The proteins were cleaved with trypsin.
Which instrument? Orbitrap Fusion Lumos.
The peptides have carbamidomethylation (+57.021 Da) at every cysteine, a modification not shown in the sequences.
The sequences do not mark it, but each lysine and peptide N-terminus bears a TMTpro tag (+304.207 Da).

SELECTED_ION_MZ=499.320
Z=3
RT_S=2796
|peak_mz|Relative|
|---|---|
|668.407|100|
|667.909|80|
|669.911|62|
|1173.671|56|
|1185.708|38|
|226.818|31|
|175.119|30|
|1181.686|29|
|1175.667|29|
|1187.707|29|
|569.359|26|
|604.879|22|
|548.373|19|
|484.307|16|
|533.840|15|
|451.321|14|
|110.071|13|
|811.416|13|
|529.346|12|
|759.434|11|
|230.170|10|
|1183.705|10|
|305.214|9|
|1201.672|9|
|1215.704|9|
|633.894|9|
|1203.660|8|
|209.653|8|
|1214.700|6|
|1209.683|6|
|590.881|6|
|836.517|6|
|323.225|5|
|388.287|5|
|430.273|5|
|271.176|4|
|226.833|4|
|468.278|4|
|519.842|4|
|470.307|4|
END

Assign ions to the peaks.
y1+	175.119
y4+	430.273
y5+	529.346
y7+	759.434
b3++	484.307
b4++	533.840
b5++	569.359
b6++	604.879
y2-NH3+	271.176
whole tag	305.214

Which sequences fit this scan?
KTEVAALR (high, 99%)

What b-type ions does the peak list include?
b3, b4, b5 and b6.

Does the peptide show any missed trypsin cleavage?
Total missed: 1 (after K1).